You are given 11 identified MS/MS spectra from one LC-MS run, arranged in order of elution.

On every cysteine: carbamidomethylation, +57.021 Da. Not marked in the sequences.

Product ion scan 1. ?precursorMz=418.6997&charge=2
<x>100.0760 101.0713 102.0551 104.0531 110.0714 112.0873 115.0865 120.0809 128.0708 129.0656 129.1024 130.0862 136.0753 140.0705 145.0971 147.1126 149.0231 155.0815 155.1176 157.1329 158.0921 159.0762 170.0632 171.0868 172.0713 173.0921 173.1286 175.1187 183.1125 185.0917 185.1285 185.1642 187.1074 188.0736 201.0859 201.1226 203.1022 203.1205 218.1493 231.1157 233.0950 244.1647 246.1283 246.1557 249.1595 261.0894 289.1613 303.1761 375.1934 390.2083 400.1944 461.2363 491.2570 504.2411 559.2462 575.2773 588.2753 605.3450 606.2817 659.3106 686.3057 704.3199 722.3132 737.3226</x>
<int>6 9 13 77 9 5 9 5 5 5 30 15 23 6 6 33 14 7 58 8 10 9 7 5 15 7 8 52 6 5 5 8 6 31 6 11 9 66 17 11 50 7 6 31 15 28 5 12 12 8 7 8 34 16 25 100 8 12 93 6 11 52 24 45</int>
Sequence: VMDTSQR
Reliability: secure, 99%
Alternative assignments: nothing close
Peak labels:
- immonium Q, 101.0713
- immonium M, 104.0531
- immonium R-NH3, 112.0873
- y1-NH3, 158.0921
- y1, 175.1187
- a2, 203.1205
- b2, 231.1157
- y4++, 246.1283
- y2, 303.1761
- y3, 390.2083
- y4, 491.2570
- y5-H2O, 588.2753
- y5, 606.2817
- y6, 737.3226

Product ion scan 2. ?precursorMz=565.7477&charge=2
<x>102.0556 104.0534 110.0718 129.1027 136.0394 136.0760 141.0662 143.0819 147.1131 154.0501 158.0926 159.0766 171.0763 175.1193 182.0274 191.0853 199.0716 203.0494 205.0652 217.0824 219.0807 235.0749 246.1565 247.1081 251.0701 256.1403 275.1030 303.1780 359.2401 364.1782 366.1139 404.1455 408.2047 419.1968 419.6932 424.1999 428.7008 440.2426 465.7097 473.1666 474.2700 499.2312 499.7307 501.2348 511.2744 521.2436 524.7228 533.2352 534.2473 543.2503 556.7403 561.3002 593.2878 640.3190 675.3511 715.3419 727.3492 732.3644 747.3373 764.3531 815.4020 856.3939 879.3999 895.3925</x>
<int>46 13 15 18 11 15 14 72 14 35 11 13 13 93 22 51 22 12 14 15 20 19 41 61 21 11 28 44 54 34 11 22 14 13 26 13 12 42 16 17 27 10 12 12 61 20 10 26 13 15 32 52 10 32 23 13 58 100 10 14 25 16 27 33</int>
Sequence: (pyro)-QYESEAHQR
Reliability: secure, 99%
Alternative assignments: nothing close
Peak labels:
- immonium E, 102.0556
- immonium H, 110.0718
- immonium Y, 136.0760
- y1-NH3, 158.0926
- y1, 175.1193
- a2, 247.1081
- y4++, 256.1403
- b2, 275.1030
- y2, 303.1780
- y6++, 364.1782
- b3, 404.1455
- y7-H2O++, 419.6932
- y7++, 428.7008
- b4-H2O, 473.1666
- y4, 511.2744
- p-H2O++, 556.7403
- y5, 640.3190
- y6, 727.3492
- y7, 856.3939

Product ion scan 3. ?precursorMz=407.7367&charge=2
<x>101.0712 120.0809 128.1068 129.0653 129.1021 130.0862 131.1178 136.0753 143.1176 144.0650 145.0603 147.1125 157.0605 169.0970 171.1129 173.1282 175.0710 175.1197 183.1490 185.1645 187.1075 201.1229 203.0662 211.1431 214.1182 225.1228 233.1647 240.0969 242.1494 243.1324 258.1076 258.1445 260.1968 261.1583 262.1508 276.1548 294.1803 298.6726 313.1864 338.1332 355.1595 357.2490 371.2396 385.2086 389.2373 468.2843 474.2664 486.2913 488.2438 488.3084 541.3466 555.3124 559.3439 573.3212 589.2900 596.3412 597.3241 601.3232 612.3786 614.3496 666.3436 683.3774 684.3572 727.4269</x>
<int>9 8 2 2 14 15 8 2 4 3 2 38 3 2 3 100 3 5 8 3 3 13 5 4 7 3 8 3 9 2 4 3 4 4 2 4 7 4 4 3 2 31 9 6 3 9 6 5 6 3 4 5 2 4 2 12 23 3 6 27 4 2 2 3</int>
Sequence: SLQEPIK
Reliability: secure, 99%
Alternative assignments: nothing close
Peak labels:
- immonium Q, 101.0712
- y1-H2O, 129.1021
- y1-NH3, 130.0862
- y1, 147.1125
- a2, 173.1282
- int(PI-CO), 183.1490
- b2, 201.1229
- int(PI), 211.1431
- int(QE-H2O), 240.0969
- int(LQ), 242.1494
- int(QE), 258.1076
- y2, 260.1968
- y5-H2O++, 298.6726
- int(QEP), 355.1595
- y3, 357.2490
- y4-H2O, 468.2843
- y4, 486.2913
- y5-H2O, 596.3412
- y5-NH3, 597.3241
- y5, 614.3496
- y6, 727.4269

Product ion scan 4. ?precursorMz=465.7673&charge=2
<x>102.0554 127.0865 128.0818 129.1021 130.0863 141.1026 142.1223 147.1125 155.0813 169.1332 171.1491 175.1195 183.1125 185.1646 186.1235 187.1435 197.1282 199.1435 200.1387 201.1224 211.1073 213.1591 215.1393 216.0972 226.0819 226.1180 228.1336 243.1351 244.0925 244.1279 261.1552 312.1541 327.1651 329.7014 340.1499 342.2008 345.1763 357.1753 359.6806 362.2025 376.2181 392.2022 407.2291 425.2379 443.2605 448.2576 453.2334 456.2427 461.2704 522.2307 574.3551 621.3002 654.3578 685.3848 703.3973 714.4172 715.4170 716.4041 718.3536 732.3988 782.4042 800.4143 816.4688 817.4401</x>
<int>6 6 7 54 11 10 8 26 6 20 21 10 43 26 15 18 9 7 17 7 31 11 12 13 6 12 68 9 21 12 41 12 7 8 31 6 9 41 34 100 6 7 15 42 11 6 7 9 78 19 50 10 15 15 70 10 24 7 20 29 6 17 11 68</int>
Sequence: LNELVTNK
Reliability: secure, 99%
Alternative assignments: nothing close
Peak labels:
- immonium E, 102.0554
- y1-H2O, 129.1021
- y1-NH3, 130.0863
- y1, 147.1125
- int(VT-H2O), 183.1125
- int(LV-CO), 185.1646
- a2, 200.1387
- int(VT), 201.1224
- b2-NH3, 211.1073
- int(LV), 213.1591
- int(EL-CO), 215.1393
- int(TN), 216.0972
- int(NE-H2O), 226.0819
- b2, 228.1336
- int(EL), 243.1351
- int(NE), 244.0925
- y2-NH3, 244.1279
- y2, 261.1552
- b3-NH3, 340.1499
- int(ELV), 342.2008
- y3-NH3, 345.1763
- b3, 357.1753
- y3, 362.2025
- y4-H2O, 443.2605
- b4-NH3, 453.2334
- int(NELV), 456.2427
- y4, 461.2704
- y5, 574.3551
- y6-H2O, 685.3848
- y6, 703.3973
- y7-NH3, 800.4143
- y7, 817.4401

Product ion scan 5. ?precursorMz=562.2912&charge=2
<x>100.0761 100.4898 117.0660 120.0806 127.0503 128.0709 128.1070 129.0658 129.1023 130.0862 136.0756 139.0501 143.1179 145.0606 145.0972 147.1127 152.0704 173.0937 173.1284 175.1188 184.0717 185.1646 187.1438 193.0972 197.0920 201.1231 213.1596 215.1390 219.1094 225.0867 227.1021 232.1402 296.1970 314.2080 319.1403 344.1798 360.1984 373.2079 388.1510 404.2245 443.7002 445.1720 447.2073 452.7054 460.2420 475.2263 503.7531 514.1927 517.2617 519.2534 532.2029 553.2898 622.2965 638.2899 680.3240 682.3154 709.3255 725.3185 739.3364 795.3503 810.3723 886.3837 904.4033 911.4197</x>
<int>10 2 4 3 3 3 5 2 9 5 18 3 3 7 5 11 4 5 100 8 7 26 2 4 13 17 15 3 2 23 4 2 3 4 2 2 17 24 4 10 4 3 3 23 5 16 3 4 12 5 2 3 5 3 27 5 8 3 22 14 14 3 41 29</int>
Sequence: VLTAGYDGTAR
Reliability: secure, 99%
Alternative assignments: nothing close
Peak labels:
- immonium Y, 136.0756
- y1, 175.1188
- a2, 185.1646
- b2, 213.1596
- b3-H2O, 296.1970
- b3, 314.2080
- y4, 404.2245
- y9-H2O++, 447.2073
- y10-H2O++, 503.7531
- y5, 519.2534
- p-H2O++, 553.2898
- y6, 682.3154
- y7, 739.3364
- y8, 810.3723
- y9, 911.4197

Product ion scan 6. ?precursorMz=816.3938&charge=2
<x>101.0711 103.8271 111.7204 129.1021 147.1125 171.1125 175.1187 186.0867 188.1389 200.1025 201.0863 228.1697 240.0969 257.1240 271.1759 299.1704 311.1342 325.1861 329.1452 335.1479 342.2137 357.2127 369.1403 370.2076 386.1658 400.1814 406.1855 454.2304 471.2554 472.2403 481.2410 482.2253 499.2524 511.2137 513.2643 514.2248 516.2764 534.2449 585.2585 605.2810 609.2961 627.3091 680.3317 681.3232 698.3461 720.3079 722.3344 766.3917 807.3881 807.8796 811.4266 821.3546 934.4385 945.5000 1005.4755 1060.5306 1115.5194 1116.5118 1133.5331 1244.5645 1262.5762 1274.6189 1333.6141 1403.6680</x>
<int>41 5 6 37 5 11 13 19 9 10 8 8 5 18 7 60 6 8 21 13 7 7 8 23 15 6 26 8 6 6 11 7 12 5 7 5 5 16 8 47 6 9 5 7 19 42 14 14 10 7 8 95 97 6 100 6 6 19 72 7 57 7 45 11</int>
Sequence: IGQAEQALTDAQACR
Reliability: secure, 99%
Alternative assignments: nothing close
Peak labels:
- immonium Q, 101.0711
- b2, 171.1125
- y1, 175.1187
- int(GQ), 186.0867
- int(QA), 200.1025
- int(AE), 201.0863
- int(GQA), 257.1240
- a3, 271.1759
- b3, 299.1704
- int(QAE-H2O), 311.1342
- int(QAE), 329.1452
- y2, 335.1479
- a4, 342.2137
- b4, 370.2076
- int(GQAE), 386.1658
- int(AEQA), 400.1814
- y3, 406.1855
- a5, 471.2554
- b5-H2O, 481.2410
- b5-NH3, 482.2253
- b5, 499.2524
- y4, 534.2449
- y5, 605.2810
- b6-H2O, 609.2961
- b6, 627.3091
- b7-H2O, 680.3317
- b7-NH3, 681.3232
- b7, 698.3461
- y6, 720.3079
- y13-H2O++, 722.3344
- p-H2O++, 807.3881
- p-NH3++, 807.8796
- b8, 811.4266
- y7, 821.3546
- y8, 934.4385
- y9, 1005.4755
- y10-H2O, 1115.5194
- y10-NH3, 1116.5118
- y10, 1133.5331
- y11-H2O, 1244.5645
- y11, 1262.5762
- y12, 1333.6141

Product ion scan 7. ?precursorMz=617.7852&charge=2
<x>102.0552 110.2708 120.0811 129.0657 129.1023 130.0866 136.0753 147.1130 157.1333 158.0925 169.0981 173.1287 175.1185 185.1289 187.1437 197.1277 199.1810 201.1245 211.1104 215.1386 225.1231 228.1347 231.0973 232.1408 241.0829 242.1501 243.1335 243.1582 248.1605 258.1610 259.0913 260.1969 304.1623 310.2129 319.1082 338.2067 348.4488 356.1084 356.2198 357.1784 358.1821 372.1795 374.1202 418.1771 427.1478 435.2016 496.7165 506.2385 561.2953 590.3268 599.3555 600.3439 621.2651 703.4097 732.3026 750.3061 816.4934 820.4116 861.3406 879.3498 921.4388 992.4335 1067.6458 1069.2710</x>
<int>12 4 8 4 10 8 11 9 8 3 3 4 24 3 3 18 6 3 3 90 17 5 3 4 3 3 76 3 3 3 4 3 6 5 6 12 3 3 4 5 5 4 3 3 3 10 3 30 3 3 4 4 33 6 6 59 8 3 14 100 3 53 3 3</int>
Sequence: ELIEEDAMER
Reliability: secure, 99%
Alternative assignments: nothing close
Peak labels:
- a1, 102.0552
- y1-NH3, 158.0925
- y1, 175.1185
- a2, 215.1386
- b2-H2O, 225.1231
- int(EE-CO), 231.0973
- int(EE-H2O), 241.0829
- b2, 243.1335
- int(EE), 259.0913
- y2, 304.1623
- b3-H2O, 338.2067
- int(EED-H2O), 356.1084
- b3, 356.2198
- int(EED), 374.1202
- y3-NH3, 418.1771
- y3, 435.2016
- y8++, 496.7165
- y4, 506.2385
- y5, 621.2651
- y6-H2O, 732.3026
- y6, 750.3061
- y7-H2O, 861.3406
- y7, 879.3498
- y8, 992.4335

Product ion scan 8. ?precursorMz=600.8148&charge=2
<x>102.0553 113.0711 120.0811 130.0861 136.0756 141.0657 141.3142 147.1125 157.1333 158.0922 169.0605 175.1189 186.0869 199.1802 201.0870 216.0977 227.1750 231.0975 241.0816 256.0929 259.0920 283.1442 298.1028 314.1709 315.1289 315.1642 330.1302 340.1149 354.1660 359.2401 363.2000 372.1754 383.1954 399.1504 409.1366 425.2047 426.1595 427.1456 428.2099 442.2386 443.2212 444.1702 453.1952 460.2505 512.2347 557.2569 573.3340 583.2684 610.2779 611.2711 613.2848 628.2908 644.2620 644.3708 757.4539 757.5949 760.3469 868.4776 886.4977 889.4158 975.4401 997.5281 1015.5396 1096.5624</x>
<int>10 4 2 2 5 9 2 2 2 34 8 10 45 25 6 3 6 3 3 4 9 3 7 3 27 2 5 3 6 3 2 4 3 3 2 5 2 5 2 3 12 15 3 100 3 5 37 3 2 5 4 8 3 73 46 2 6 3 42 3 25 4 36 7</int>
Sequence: NAEELAIPSTR
Reliability: secure, 99%
Alternative assignments: nothing close
Peak labels:
- immonium E, 102.0553
- a2, 158.0922
- b2-NH3, 169.0605
- y1, 175.1189
- b2, 186.0869
- int(AE), 201.0870
- int(EE-CO), 231.0975
- int(EE-H2O), 241.0816
- int(EE), 259.0920
- b3-NH3, 298.1028
- int(ELA), 314.1709
- b3, 315.1289
- int(AEE), 330.1302
- int(EEL-H2O), 354.1660
- y3, 363.2000
- int(EEL), 372.1754
- b4-H2O, 426.1595
- b4-NH3, 427.1456
- y4-H2O, 442.2386
- y4-NH3, 443.2212
- b4, 444.1702
- y4, 460.2505
- b5, 557.2569
- y5, 573.3340
- b6-H2O, 610.2779
- b6-NH3, 611.2711
- b6, 628.2908
- y6, 644.3708
- y7, 757.4539
- y8, 886.4977
- y9-H2O, 997.5281
- y9, 1015.5396

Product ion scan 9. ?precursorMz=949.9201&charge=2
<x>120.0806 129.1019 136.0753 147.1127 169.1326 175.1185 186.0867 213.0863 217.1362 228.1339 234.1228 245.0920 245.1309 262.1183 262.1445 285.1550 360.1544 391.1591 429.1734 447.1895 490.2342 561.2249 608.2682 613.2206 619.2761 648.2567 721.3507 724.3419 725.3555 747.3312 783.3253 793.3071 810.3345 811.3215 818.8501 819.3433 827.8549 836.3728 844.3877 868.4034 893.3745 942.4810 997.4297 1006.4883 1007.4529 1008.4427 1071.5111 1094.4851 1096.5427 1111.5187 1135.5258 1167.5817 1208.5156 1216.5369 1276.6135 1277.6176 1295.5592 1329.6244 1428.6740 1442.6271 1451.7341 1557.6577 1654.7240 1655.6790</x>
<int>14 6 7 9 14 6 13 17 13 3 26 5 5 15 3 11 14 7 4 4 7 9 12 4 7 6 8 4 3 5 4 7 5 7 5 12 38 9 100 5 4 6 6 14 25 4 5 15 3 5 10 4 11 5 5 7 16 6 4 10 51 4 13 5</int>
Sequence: LMPDFSNSYPQENNSR
Reliability: secure, 99%
Alternative assignments: nothing close
Peak labels:
- immonium F, 120.0806
- immonium Y, 136.0753
- y1, 175.1185
- int(PD), 213.0863
- a2, 217.1362
- b2, 245.1309
- int(PDF), 360.1544
- y4, 490.2342
- int(PDFSN), 561.2249
- y5, 619.2761
- int(PDFSNS), 648.2567
- y6, 747.3312
- y14-H2O++, 818.8501
- y14-NH3++, 819.3433
- y14++, 827.8549
- y7, 844.3877
- y15++, 893.3745
- y8, 1007.4529
- y9, 1094.4851
- y10, 1208.5156
- y11, 1295.5592
- y12, 1442.6271
- y13, 1557.6577
- y14, 1654.7240

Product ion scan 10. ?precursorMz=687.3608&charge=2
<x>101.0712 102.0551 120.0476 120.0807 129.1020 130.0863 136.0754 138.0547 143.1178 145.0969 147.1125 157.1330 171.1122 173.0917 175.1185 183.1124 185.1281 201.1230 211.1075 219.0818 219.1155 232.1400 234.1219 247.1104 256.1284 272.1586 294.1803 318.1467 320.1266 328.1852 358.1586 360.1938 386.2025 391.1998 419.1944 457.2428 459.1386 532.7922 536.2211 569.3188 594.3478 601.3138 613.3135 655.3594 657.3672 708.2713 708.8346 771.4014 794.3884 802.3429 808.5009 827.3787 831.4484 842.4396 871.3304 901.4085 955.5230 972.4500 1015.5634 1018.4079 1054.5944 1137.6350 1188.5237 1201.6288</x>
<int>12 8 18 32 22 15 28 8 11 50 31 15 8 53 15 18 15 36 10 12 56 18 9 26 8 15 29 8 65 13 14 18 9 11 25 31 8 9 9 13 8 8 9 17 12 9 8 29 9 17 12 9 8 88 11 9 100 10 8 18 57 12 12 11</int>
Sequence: TAM(ox)VLANSLYFK
Reliability: secure, 99%
Alternative assignments: nothing close
Peak labels:
- immonium F, 120.0807
- y1-H2O, 129.1020
- y1-NH3, 130.0863
- immonium Y, 136.0754
- a2, 145.0969
- y1, 147.1125
- int(LA-CO), 157.1330
- b2, 173.0917
- int(SL-H2O), 183.1124
- int(LA), 185.1281
- int(SL), 201.1230
- int(M(ox)V-CO), 219.1155
- int(M(ox)V), 247.1104
- b3-CH4SO, 256.1284
- y2, 294.1803
- int(AM(ox)V), 318.1467
- b3, 320.1266
- int(M(ox)VL), 360.1938
- y6++, 386.2025
- a4, 391.1998
- b4, 419.1944
- y3, 457.2428
- y10-CH4SO++, 569.3188
- y10++, 601.3138
- p-CH4SO++, 655.3594
- y6, 771.4014
- y7, 842.4396
- y8, 955.5230
- y9, 1054.5944
- y10-CH4SO, 1137.6350
- y10, 1201.6288

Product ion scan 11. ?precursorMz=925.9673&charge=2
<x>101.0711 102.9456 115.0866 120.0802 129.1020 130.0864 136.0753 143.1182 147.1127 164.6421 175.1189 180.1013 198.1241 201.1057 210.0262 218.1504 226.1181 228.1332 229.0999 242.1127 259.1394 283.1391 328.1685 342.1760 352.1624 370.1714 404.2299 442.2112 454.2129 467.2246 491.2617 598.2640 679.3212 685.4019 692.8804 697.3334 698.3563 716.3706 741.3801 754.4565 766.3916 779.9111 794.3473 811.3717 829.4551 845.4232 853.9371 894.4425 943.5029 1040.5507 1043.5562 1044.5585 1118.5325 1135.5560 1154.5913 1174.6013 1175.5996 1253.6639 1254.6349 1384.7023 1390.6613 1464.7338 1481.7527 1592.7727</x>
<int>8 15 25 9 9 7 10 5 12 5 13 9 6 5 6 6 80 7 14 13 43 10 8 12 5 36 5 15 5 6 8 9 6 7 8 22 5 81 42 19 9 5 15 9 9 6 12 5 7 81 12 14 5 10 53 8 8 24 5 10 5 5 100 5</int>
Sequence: SGPQPMVNPNLPGASWAK
Reliability: secure, 99%
Alternative assignments: nothing close
Peak labels:
- immonium Q, 101.0711
- y1-H2O, 129.1020
- y1-NH3, 130.0864
- y1, 147.1127
- int(PQ-CO), 198.1241
- int(PM-CO), 201.1057
- y2, 218.1504
- int(PQ), 226.1181
- int(NL), 228.1332
- int(PM), 229.0999
- b3, 242.1127
- int(GPQ), 283.1391
- int(PMV), 328.1685
- a4, 342.1760
- b4-H2O, 352.1624
- b4, 370.1714
- y3, 404.2299
- int(PMVN), 442.2112
- int(PQPM), 454.2129
- b5, 467.2246
- y4, 491.2617
- b6, 598.2640
- b7-H2O, 679.3212
- b7, 697.3334
- y7-H2O, 698.3563
- y7, 716.3706
- y14++, 741.3801
- b8-NH3, 794.3473
- b8, 811.3717
- y8, 829.4551
- y16-NH3++, 845.4232
- y16++, 853.9371
- y9, 943.5029
- y10, 1040.5507
- b11-NH3, 1118.5325
- b11, 1135.5560
- y11, 1154.5913
- y12, 1253.6639
- y13, 1384.7023
- y14-NH3, 1464.7338
- y14, 1481.7527
- y15-NH3, 1592.7727

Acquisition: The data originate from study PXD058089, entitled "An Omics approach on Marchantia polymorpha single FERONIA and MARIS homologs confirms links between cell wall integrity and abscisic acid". This sample is of Marchantia polymorpha origin. Sample conditions: run type: fraction series; material: thallus with rhizoids; pooled conditions: Tak-1, Tak-2, Mpfer-1, Mpmri-1; extract: strong cation exchange fractionation; fraction: SCX fraction 5. Proteolysis was carried out with trypsin. Spectra from Q Exactive Plus, fragmentation method HCD.